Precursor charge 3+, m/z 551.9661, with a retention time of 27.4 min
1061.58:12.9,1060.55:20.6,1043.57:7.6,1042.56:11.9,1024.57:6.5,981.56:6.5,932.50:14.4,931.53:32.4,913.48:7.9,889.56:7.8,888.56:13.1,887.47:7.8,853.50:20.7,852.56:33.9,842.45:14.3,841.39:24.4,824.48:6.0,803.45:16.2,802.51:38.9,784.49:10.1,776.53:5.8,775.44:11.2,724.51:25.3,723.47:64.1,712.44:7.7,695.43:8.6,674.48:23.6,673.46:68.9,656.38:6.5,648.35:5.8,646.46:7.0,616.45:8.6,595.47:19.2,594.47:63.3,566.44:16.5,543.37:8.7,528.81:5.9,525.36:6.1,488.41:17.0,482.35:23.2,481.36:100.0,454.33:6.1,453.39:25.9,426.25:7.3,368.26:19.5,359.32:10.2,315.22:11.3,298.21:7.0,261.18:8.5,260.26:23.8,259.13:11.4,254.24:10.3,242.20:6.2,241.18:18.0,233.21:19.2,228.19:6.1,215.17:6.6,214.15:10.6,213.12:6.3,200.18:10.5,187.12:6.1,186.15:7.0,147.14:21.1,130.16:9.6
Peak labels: y1-17 (130.16), y1 (147.14), b4(2+) (241.18), b2 (254.24), y2 (260.26), y3 (359.32), b3 (368.26), a4 (453.39), b4 (481.36), b4+i (482.35), y4 (488.41), a5 (566.44), b5 (594.47), b5+i (595.47), y5 (616.45), b11(2+) (648.35), y6-17 (656.38), y6 (673.46), y6+i (674.48), b6 (723.47), b6+i (724.51), y7-18 (784.49), y7 (802.51), y7+i (803.45), b7 (852.56), b7+i (853.50), y8-18 (913.48), y8 (931.53), y8+i (932.50), b8 (981.56), y9-18 (1042.56), y9 (1060.55), y9+i (1061.58)
What it could be:
  RPNLLEEEGQEVLK, high, 99%
Calculated monoisotopic mass: 1652.8733 Da; Cleavages seen: 12 of 13; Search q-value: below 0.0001; From protein: 4-hydroxybutyrate--CoA ligase [ADP-forming] (Nmar_0206, A9A1Y1); Species: Nitrosopumilus maritimus

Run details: The biological material was derived from Nitrosopumilus maritimus SCM1. Experimental condition: strain: SCM1; material: whole cells; medium: trace metal clean medium with 1 mM ammonia. Digestion of the proteins employed trypsin. Run on Orbitrap Fusion. MS2 resolution: low (0.5 m/z tolerance).